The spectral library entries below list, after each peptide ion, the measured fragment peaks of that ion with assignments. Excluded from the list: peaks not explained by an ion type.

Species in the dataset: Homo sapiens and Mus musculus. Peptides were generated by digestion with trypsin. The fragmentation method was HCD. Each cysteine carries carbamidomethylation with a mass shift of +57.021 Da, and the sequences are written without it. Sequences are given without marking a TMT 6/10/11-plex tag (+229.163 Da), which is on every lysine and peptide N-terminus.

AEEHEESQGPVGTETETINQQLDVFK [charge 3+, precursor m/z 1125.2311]
<pre>
m_z = 230.169, RelativeIntensity = 72, label = whole tag;
m_z = 243.107, RelativeIntensity = 13, label = internal-NQ;
m_z = 254.149, RelativeIntensity = 14, label = internal-GPV;
m_z = 348.681, RelativeIntensity = 16, label = b4++;
m_z = 376.275, RelativeIntensity = 75, label = y1;
m_z = 413.200, RelativeIntensity = 21, label = b5++;
m_z = 430.245, RelativeIntensity = 16, label = b2;
m_z = 477.722, RelativeIntensity = 21, label = b6++;
m_z = 512.230, RelativeIntensity = 11, label = b7-H2O++;
m_z = 523.342, RelativeIntensity = 100, label = y2;
m_z = 559.290, RelativeIntensity = 47, label = b3;
m_z = 576.259, RelativeIntensity = 17, label = b8-H2O++;
m_z = 585.274, RelativeIntensity = 12, label = b8++;
m_z = 604.764, RelativeIntensity = 16, label = b9-H2O++;
m_z = 613.776, RelativeIntensity = 81, label = b9++;
m_z = 622.412, RelativeIntensity = 65, label = y3;
m_z = 662.303, RelativeIntensity = 19, label = b10++;
m_z = 696.350, RelativeIntensity = 43, label = b4;
m_z = 711.831, RelativeIntensity = 12, label = b11++;
m_z = 737.437, RelativeIntensity = 73, label = y4;
m_z = 782.363, RelativeIntensity = 19, label = b13-NH3++;
m_z = 825.392, RelativeIntensity = 40, label = b5;
m_z = 850.520, RelativeIntensity = 54, label = y5;
m_z = 954.439, RelativeIntensity = 38, label = b6;
m_z = 961.558, RelativeIntensity = 15, label = y6-NH3;
m_z = 978.582, RelativeIntensity = 27, label = y6;
m_z = 1012.452, RelativeIntensity = 11, label = b17-NH3++;
m_z = 1041.456, RelativeIntensity = 29, label = b7;
m_z = 1151.509, RelativeIntensity = 23, label = b8-H2O;
m_z = 1169.529, RelativeIntensity = 47, label = b8;
m_z = 1203.642, RelativeIntensity = 15, label = y8-NH3;
m_z = 1220.673, RelativeIntensity = 27, label = y8;
m_z = 1226.541, RelativeIntensity = 37, label = b9;
m_z = 1333.759, RelativeIntensity = 13, label = y9;
m_z = 1422.688, RelativeIntensity = 17, label = b11;
m_z = 1434.793, RelativeIntensity = 16, label = y10
</pre>
ID confidence: near certain, 99%

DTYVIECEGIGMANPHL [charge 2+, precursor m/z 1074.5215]
<pre>
m_z = 110.071, RelativeIntensity = 12, label = imm. H;
m_z = 207.124, RelativeIntensity = 29, label = internal-PH-CO;
m_z = 230.169, RelativeIntensity = 24, label = whole tag;
m_z = 235.118, RelativeIntensity = 81, label = internal-PH;
m_z = 251.150, RelativeIntensity = 12, label = y2-H2O;
m_z = 269.160, RelativeIntensity = 74, label = y2;
m_z = 290.082, RelativeIntensity = 10, label = internal-EC;
m_z = 345.196, RelativeIntensity = 30, label = b1;
m_z = 347.101, RelativeIntensity = 11, label = internal-CEG;
m_z = 366.213, RelativeIntensity = 74, label = y3;
m_z = 418.252, RelativeIntensity = 14, label = a2;
m_z = 446.244, RelativeIntensity = 29, label = b2;
m_z = 581.311, RelativeIntensity = 17, label = a3;
m_z = 609.306, RelativeIntensity = 61, label = b3;
m_z = 680.383, RelativeIntensity = 14, label = a4;
m_z = 708.376, RelativeIntensity = 100, label = b4;
m_z = 821.460, RelativeIntensity = 69, label = b5;
m_z = 950.499, RelativeIntensity = 51, label = b6;
m_z = 1110.525, RelativeIntensity = 14, label = b7;
m_z = 1239.566, RelativeIntensity = 20, label = b8;
m_z = 1296.596, RelativeIntensity = 38, label = b9;
m_z = 1381.678, RelativeIntensity = 9, label = a10;
m_z = 1409.682, RelativeIntensity = 16, label = b10;
m_z = 1466.698, RelativeIntensity = 26, label = b11
</pre>
ID confidence: near certain, 99%

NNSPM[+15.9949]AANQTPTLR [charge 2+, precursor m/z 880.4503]
<pre>
m_z = 175.118, RelativeIntensity = 58, label = y1;
m_z = 230.169, RelativeIntensity = 100, label = whole tag;
m_z = 288.203, RelativeIntensity = 12, label = y2;
m_z = 316.218, RelativeIntensity = 55, label = a1;
m_z = 344.212, RelativeIntensity = 76, label = b1;
m_z = 430.260, RelativeIntensity = 49, label = a2;
m_z = 458.255, RelativeIntensity = 63, label = b2;
m_z = 469.276, RelativeIntensity = 36, label = y4-NH3;
m_z = 486.303, RelativeIntensity = 43, label = y4;
m_z = 517.293, RelativeIntensity = 76, label = a3;
m_z = 545.287, RelativeIntensity = 70, label = b3;
m_z = 796.413, RelativeIntensity = 17, label = b6-CH4SO;
m_z = 829.462, RelativeIntensity = 14, label = y7;
m_z = 848.449, RelativeIntensity = 40, label = p-CH4SO++;
m_z = 867.448, RelativeIntensity = 17, label = b7-CH4SO;
m_z = 900.490, RelativeIntensity = 12, label = y8;
m_z = 971.521, RelativeIntensity = 22, label = y9;
m_z = 981.500, RelativeIntensity = 18, label = b8-CH4SO;
m_z = 1151.611, RelativeIntensity = 34, label = y11-CH4SO;
m_z = 1210.603, RelativeIntensity = 10, label = b10-CH4SO
</pre>
ID confidence: near certain, 99%

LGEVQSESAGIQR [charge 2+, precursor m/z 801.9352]
<pre>
m_z = 158.092, RelativeIntensity = 6, label = y1-NH3;
m_z = 175.119, RelativeIntensity = 42, label = y1;
m_z = 230.170, RelativeIntensity = 100, label = whole tag;
m_z = 286.151, RelativeIntensity = 21, label = y2-NH3;
m_z = 299.172, RelativeIntensity = 4, label = internal-GIQ;
m_z = 303.178, RelativeIntensity = 10, label = y2;
m_z = 315.260, RelativeIntensity = 34, label = a1;
m_z = 343.255, RelativeIntensity = 35, label = b1;
m_z = 400.274, RelativeIntensity = 12, label = b2;
m_z = 456.256, RelativeIntensity = 4, label = y4-NH3;
m_z = 473.287, RelativeIntensity = 7, label = y4;
m_z = 501.323, RelativeIntensity = 19, label = a3;
m_z = 529.318, RelativeIntensity = 63, label = b3;
m_z = 544.319, RelativeIntensity = 6, label = y5;
m_z = 600.395, RelativeIntensity = 8, label = a4;
m_z = 602.297, RelativeIntensity = 6, label = y11++;
m_z = 628.388, RelativeIntensity = 29, label = b4;
m_z = 631.354, RelativeIntensity = 34, label = y6;
m_z = 728.453, RelativeIntensity = 5, label = a5;
m_z = 756.444, RelativeIntensity = 26, label = b5;
m_z = 760.401, RelativeIntensity = 7, label = y7;
m_z = 792.935, RelativeIntensity = 9, label = p-H2O++;
m_z = 793.423, RelativeIntensity = 13, label = p-NH3++;
m_z = 825.464, RelativeIntensity = 5, label = b6-H2O;
m_z = 843.476, RelativeIntensity = 14, label = b6;
m_z = 847.423, RelativeIntensity = 21, label = y8;
m_z = 958.457, RelativeIntensity = 7, label = y9-NH3;
m_z = 972.518, RelativeIntensity = 21, label = b7;
m_z = 975.485, RelativeIntensity = 19, label = y9;
m_z = 1041.539, RelativeIntensity = 5, label = b8-H2O;
m_z = 1059.556, RelativeIntensity = 14, label = b8;
m_z = 1074.554, RelativeIntensity = 29, label = y10;
m_z = 1130.589, RelativeIntensity = 9, label = b9;
m_z = 1187.608, RelativeIntensity = 34, label = b10;
m_z = 1203.588, RelativeIntensity = 7, label = y11;
m_z = 1260.615, RelativeIntensity = 59, label = y12;
m_z = 1300.693, RelativeIntensity = 8, label = b11
</pre>
ID confidence: near certain, 99%

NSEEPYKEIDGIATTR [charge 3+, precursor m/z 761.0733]
<pre>
m_z = 175.119, RelativeIntensity = 42, label = y1;
m_z = 230.170, RelativeIntensity = 100, label = whole tag;
m_z = 259.140, RelativeIntensity = 9, label = y2-NH3;
m_z = 276.167, RelativeIntensity = 6, label = y2;
m_z = 316.217, RelativeIntensity = 9, label = a1;
m_z = 344.213, RelativeIntensity = 26, label = b1;
m_z = 431.242, RelativeIntensity = 11, label = b2;
m_z = 448.255, RelativeIntensity = 7, label = y4;
m_z = 532.283, RelativeIntensity = 9, label = a3;
m_z = 560.285, RelativeIntensity = 28, label = b3;
m_z = 618.355, RelativeIntensity = 95, label = y6;
m_z = 653.852, RelativeIntensity = 16, label = b7++;
m_z = 689.328, RelativeIntensity = 39, label = b4;
m_z = 718.373, RelativeIntensity = 30, label = b8++;
m_z = 733.383, RelativeIntensity = 10, label = y7;
m_z = 755.071, RelativeIntensity = 12, label = p-H2O+++;
m_z = 755.399, RelativeIntensity = 24, label = p-NH3+++;
m_z = 774.918, RelativeIntensity = 11, label = b9++;
m_z = 796.940, RelativeIntensity = 47, label = y12++;
m_z = 823.918, RelativeIntensity = 6, label = b10-NH3++;
m_z = 832.429, RelativeIntensity = 58, label = b10++;
m_z = 846.463, RelativeIntensity = 15, label = y8;
m_z = 860.940, RelativeIntensity = 41, label = b11++;
m_z = 917.480, RelativeIntensity = 15, label = b12++;
m_z = 949.443, RelativeIntensity = 7, label = b6;
m_z = 952.998, RelativeIntensity = 16, label = b13++;
m_z = 969.498, RelativeIntensity = 7, label = y15++;
m_z = 975.514, RelativeIntensity = 16, label = y9
</pre>
ID confidence: near certain, 99%

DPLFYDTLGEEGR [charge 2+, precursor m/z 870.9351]
<pre>
m_z = 136.076, RelativeIntensity = 3, label = imm. Y;
m_z = 158.092, RelativeIntensity = 6, label = y1-NH3;
m_z = 175.118, RelativeIntensity = 13, label = y1;
m_z = 183.149, RelativeIntensity = 9, label = internal-PL-CO;
m_z = 187.071, RelativeIntensity = 7, label = internal-GE;
m_z = 211.144, RelativeIntensity = 9, label = internal-PL;
m_z = 215.113, RelativeIntensity = 6, label = y2-NH3;
m_z = 230.170, RelativeIntensity = 38, label = whole tag;
m_z = 232.140, RelativeIntensity = 24, label = y2;
m_z = 345.197, RelativeIntensity = 100, label = b1;
m_z = 358.211, RelativeIntensity = 3, label = internal-PLF;
m_z = 361.182, RelativeIntensity = 16, label = y3;
m_z = 442.249, RelativeIntensity = 9, label = b2;
m_z = 527.340, RelativeIntensity = 7, label = a3;
m_z = 530.225, RelativeIntensity = 5, label = y5-NH3;
m_z = 547.245, RelativeIntensity = 6, label = y5;
m_z = 555.333, RelativeIntensity = 19, label = b3;
m_z = 702.401, RelativeIntensity = 15, label = b4;
m_z = 761.377, RelativeIntensity = 38, label = y7;
m_z = 862.414, RelativeIntensity = 5, label = p-NH3++;
m_z = 865.464, RelativeIntensity = 5, label = b5;
m_z = 876.411, RelativeIntensity = 6, label = y8;
m_z = 980.489, RelativeIntensity = 19, label = b6;
m_z = 981.495, RelativeIntensity = 22, label = b6 isotope;
m_z = 1039.461, RelativeIntensity = 8, label = y9;
m_z = 1379.653, RelativeIntensity = 5, label = y12-NH3;
m_z = 1396.671, RelativeIntensity = 23, label = y12
</pre>
ID confidence: near certain, 99%